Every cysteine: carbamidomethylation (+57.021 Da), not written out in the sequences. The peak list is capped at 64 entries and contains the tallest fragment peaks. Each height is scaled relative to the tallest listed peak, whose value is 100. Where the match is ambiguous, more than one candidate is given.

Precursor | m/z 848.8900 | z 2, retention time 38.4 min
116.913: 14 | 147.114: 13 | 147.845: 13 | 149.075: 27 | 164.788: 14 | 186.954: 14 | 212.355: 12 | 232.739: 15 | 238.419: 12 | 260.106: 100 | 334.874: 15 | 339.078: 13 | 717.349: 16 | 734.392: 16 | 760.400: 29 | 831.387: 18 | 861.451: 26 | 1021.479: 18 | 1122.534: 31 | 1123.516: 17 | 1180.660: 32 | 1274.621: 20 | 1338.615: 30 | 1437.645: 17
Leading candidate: MQVSETCTGPM[Oxidation]LQAK (confidence 99%)
Modifications: oxidation on M11; Elemental formula: C68H117N19O25S3; Theoretical neutral mass: 1695.7630 Da; Mass error: +1.4 ppm; Share of listed intensity explained: 50%; Backbone bonds with an ion: 7 of 14; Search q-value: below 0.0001; Source protein: Protein POF1B (POF1B, Q8WVV4); Taxon: Homo sapiens; Observed mass: 1695.765 Da; Order taken from the database: M1-Q2, S4-E5, G9-A14
Annotated peaks:
- 147.114: y1
- 760.400: y7
- 861.451: y8
- 1021.479: y9
- 1122.534: y10
- 1338.615: y12
- 1437.645: y13
- 260.106: b2

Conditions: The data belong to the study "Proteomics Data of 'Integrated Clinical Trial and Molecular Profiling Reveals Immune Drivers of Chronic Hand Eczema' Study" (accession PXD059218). This one is from Homo sapiens. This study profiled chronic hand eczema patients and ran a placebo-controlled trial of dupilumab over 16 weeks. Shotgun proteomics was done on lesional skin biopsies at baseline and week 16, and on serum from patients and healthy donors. Experimental condition: material: skin. Digestion: trypsin. Fragment spectra were generated by HCD and measured on Orbitrap Exploris 480.